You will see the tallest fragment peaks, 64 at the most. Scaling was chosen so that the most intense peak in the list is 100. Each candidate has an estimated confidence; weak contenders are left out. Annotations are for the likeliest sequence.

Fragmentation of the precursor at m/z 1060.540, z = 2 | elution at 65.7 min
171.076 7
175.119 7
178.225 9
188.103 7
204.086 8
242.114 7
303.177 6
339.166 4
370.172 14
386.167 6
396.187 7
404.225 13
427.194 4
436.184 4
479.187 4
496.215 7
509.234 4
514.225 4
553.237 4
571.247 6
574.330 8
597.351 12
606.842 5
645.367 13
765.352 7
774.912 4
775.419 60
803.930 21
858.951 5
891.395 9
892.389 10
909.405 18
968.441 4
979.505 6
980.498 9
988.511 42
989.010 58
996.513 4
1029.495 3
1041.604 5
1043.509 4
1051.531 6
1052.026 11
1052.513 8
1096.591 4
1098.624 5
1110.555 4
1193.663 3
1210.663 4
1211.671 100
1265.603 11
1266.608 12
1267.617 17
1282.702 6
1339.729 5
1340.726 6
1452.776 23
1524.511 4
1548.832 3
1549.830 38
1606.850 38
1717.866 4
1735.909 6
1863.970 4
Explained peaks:
171.08 int(P(+15.99)G)
175.12 y1
242.11 int(P(+15.99)GA)
303.18 y3
339.17 int(PP(+15.99)GA)
370.17 int(P(+15.99)GAQ)
386.17 b5
396.19 int(QGPP(+15.99))
404.23 y4
427.19 int(P(+15.99)GAQG)
496.22 b6-H2O
509.23 int(PP(+15.99)GAP(+15.99)G)
514.23 b6
553.24 b7-H2O
571.25 b7
574.33 y6
645.37 y7
775.42 y17++
803.93 y18++
858.95 y19-H2O++
891.40 b11-H2O
909.41 b11
979.51 y22-H2O++
988.51 y22++
989.01 y22++ isotope
1041.60 y11
1051.53 precursor-H2O++
1052.03 precursor-NH3++
1098.62 y12
1193.66 y13-H2O
1211.67 y13
1282.70 y14
1339.73 y15
1340.73 y15 isotope
1452.78 y16
1549.83 y17
1606.85 y18
Rank 1: GSP(+15.99)GAQGPP(+15.99)GAP(+15.99)GP(+15.99)LGIAGITGAR
Confidence in the match: 0.60
Measured neutral mass: 2119.065 Da

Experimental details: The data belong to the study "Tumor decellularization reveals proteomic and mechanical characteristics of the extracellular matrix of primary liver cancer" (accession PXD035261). Sample: Homo sapiens. The protease here was trypsin. The fragmentation method was HCD, and the measurements were made on Orbitrap Fusion Lumos.